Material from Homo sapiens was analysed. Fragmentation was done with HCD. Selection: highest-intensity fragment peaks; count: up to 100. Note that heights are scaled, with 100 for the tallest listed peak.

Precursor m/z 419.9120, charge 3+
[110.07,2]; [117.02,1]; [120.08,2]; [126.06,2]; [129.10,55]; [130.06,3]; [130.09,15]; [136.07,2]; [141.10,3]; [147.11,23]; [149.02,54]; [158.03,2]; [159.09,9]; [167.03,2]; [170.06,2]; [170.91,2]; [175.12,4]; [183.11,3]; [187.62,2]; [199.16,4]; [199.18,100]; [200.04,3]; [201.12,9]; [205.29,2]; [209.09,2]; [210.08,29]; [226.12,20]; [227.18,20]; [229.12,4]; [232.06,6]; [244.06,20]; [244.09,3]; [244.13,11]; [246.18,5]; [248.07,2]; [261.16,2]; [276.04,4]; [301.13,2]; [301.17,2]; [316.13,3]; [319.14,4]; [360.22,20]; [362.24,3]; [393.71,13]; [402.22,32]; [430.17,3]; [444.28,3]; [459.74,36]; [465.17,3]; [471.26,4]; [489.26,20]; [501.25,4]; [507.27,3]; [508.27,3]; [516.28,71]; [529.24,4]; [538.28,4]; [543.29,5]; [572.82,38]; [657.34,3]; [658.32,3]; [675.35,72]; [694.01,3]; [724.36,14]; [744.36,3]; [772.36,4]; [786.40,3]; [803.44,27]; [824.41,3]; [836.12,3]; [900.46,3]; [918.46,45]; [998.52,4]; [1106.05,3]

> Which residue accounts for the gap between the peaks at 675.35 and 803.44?
Observed difference: 128.09. Matching residue: lysine (K). Residue mass: 128.09.

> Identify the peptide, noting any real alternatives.
LLLDKWENVK [99%]

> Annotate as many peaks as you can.
129.10 [y1-H2O] | 130.09 [y1-NH3] | 147.11 [y1] | 159.09 [imm W] | 199.18 [a2] | 201.12 [internal LD-CO] | 227.18 [b2] | 229.12 [internal LD] | 244.09 [internal EN] | 244.13 [internal DK] | 246.18 [y2] | 316.13 [internal WE] | 360.22 [y3] | 393.71 [y6-NH3²⁺] | 402.22 [y6²⁺] | 430.17 [internal WEN] | 459.74 [y7²⁺] | 471.26 [y4-H2O] | 489.26 [y4] | 507.27 [y8-H2O²⁺] | 516.28 [y8²⁺] | 529.24 [internal WENV] | 543.29 [internal LDKW] | 572.82 [y9²⁺] | 657.34 [y5-H2O] | 658.32 [y5-NH3] | 675.35 [y5] | 803.44 [y6] | 900.46 [y7-H2O] | 918.46 [y7]